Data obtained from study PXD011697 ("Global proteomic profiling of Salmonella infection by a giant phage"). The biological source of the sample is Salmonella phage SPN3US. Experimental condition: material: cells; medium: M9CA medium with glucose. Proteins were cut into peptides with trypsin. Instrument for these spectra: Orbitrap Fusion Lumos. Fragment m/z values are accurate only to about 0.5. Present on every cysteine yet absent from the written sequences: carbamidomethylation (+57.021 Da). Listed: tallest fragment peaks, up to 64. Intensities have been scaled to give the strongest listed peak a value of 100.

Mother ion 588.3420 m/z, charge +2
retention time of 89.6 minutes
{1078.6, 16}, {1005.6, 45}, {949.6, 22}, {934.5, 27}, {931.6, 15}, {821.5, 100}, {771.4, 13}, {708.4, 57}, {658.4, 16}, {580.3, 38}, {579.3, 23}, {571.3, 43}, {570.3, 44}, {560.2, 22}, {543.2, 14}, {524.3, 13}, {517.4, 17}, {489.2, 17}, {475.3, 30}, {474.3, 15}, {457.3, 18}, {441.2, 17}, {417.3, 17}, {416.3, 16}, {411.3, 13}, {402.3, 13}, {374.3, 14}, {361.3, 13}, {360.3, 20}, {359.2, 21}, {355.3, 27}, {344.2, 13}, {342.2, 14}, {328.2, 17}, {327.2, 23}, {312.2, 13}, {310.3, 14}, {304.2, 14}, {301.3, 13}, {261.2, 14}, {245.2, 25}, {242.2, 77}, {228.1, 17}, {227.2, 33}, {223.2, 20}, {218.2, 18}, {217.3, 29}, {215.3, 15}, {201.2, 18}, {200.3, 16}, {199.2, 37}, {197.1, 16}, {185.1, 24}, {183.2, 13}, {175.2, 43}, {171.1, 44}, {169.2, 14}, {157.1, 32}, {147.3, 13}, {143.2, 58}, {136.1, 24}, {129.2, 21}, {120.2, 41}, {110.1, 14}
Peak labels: [(175.2, "y1 +R"), (304.2, "y2 +E"), (417.3, "y3 +L"), (580.3, "y4 +Y"), (708.4, "y5 +Q"), (821.5, "y6 +L"), (411.3, "y6^2"), (934.5, "y7 +I"), (1005.6, "y8 +A"), (171.1, "b2 +GI"), (242.2, "b3 +A"), (355.3, "b4 +I"), (157.1, "y1-H2O"), (143.2, "a2"), (327.2, "a4"), (136.1, "imm Y")]
Ranked matches:
* GIAILQYLER (prob. 99%)
Modifications: none; Chemical formula: C54H90N14O15; Error: -1.3 ppm; Backbone bonds with an ion: 8 of 9; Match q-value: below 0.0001; Precursor neutral mass: 1174.669 Da; Order taken from the database: G1-I2